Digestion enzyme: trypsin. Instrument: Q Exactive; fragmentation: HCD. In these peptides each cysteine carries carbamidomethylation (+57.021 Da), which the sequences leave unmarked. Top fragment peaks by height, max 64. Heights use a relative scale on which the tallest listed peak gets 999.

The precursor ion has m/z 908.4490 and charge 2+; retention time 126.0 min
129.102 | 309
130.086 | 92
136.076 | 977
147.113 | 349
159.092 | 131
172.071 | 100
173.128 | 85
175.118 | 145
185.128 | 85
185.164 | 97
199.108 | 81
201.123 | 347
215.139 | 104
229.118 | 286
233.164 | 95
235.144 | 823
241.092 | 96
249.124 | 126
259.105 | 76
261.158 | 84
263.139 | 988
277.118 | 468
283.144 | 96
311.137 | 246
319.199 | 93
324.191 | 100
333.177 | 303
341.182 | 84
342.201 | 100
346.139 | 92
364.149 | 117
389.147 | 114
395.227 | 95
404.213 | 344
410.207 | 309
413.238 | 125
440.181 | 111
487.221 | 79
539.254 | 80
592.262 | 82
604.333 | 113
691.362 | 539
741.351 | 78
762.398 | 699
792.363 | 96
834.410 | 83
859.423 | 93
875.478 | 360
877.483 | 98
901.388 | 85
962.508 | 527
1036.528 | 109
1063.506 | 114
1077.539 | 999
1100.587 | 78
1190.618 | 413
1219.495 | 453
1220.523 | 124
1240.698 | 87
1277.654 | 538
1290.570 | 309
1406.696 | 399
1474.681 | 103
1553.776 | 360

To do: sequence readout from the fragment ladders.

A neutral mass of 1814.883 Da follows from the precursor at m/z 908.4490 with charge 2+.

y ladder, starting at 19.018 for water plus a proton, read from the C-terminus:
y1 147.113: +128.095 = K
y(n) 333.177: +186.064 = possibly W, or A + D, or E + G (order not shown)
y(n) 404.213: +71.036 = A
y(n) 604.333: +200.120 = possibly L/I + S, or T + V (order not shown)
y(n) 691.362: +87.029 = S
y(n) 762.398: +71.036 = A
y(n) 875.478: +113.080 = L/I
y(n) 962.508: +87.030 = S
y(n) 1077.539: +115.031 = D
y(n) 1190.618: +113.079 = L/I
y(n) 1277.654: +87.036 = S
y(n) 1406.696: +129.042 = E
y(n) 1553.776: +147.080 = F
From the last y ion to the whole peptide (MH+): 262.11 = possibly D + F, or V + Y (order not shown)

b ladder (N-terminus first), start = proton (1.007):
b2 263.139: +262.132 = possibly V + Y (order not shown)
b3 410.207: +147.068 = F
b4 539.254: +129.047 = E

Result: [262.132 Da]FESLDSLAS[200.120 Da]A[186.064 Da]K, incomplete where a mass is shown. Read L as L or I.

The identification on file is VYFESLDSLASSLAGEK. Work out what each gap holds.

262.132: VY, 262.132 by calculation
200.120: SL, 200.116 by calculation
186.064: GE, 186.064 by calculation
The whole peptide comes to 1814.894 Da, against 1814.883 measured.

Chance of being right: 0.90
Peak assignments:
129.102,y1-H2O
130.086,y1-NH3
136.076,imm. Y
147.113,y1
173.128,internal SL-CO
185.128,internal LA
201.123,internal SL
229.118,internal LD
235.144,a2
249.124,internal FE-CO
259.105,internal FE-H2O
263.139,b2
277.118,internal FE
283.144,internal YF-CO
311.137,internal YF
333.177,y3
346.139,internal FES-H2O
364.149,internal FES
404.213,y4
410.207,b3
440.181,internal YFE
539.254,b4
604.333,y6
691.362,y7
762.398,y8
875.478,y9
962.508,y10
1077.539,y11
1190.618,y12
1277.654,y13
1406.696,y14
1553.776,y15